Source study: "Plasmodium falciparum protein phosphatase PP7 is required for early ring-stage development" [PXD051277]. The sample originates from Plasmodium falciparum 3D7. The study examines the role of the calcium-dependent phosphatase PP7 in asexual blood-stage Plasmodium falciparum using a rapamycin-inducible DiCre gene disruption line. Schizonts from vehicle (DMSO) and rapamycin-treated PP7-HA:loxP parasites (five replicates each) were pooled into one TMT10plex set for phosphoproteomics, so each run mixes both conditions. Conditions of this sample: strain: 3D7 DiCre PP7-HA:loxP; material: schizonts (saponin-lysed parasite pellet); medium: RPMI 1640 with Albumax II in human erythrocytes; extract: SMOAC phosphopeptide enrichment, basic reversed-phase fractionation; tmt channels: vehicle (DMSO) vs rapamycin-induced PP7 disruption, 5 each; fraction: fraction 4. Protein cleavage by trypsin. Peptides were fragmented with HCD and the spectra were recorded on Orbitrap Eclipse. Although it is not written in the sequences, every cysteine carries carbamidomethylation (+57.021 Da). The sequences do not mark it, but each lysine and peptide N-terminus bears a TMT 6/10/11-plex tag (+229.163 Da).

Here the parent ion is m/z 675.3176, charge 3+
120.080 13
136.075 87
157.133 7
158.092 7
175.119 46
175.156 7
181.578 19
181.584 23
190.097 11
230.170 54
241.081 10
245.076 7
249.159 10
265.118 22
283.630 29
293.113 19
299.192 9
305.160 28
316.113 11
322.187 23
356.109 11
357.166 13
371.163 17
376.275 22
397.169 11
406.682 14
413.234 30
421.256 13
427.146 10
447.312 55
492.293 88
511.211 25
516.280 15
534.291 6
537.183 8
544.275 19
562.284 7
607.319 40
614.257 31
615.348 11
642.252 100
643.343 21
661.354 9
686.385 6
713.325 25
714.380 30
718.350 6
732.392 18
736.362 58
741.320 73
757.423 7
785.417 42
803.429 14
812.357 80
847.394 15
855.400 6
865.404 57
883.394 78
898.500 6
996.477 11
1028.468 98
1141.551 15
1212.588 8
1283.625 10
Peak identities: 175.119 [y1 +R], 322.187 [y2 +F], 421.256 [y3 +V], 492.293 [y4 +A], 607.319 [y5 +D], 736.362 [y6 +E], 865.404 [y7 +E], 1028.468 [y8 +Y], 1141.551 [y9 +I], 1212.588 [y10 +A], 1283.625 [y11 +A], 397.169 [b1 +S[Phospho]], 511.211 [b2 +N], 642.252 [b3 +M], 741.320 [b4 +V], 812.357 [b5 +A], 883.394 [b6 +A], 996.477 [b7 +I], 158.092 [y1-NH3], 305.160 [y2-NH3], 718.350 [y6-H2O], 847.394 [y7-H2O], 413.234 [b2-H3PO4], 544.275 [b3-H3PO4], 643.343 [b4-H3PO4], 714.380 [b5-H3PO4], 785.417 [b6-H3PO4], 898.500 [b7-H3PO4], 614.257 [a3], 713.325 [a4], 855.400 [a6], 245.076 [internal ED], 265.118 [internal YE-CO], 293.113 [internal YE], 316.113 [internal EDA], 537.183 [internal YEED], 120.080 [Imm-F], 136.075 [Imm-Y], 230.170 [cleaved tag]
Best candidate: S[Phospho]NMVAAIYEEDAVFR - confident
Mods: phosphorylation on S1 | Chemical formula: C83[13C]4H136N20[15N]O30PS | Calculated mass: 2022.9325 Da | Backbone bonds with an ion: 14 of 14 | Species: Plasmodium falciparum | Measured neutral mass: 2022.931 Da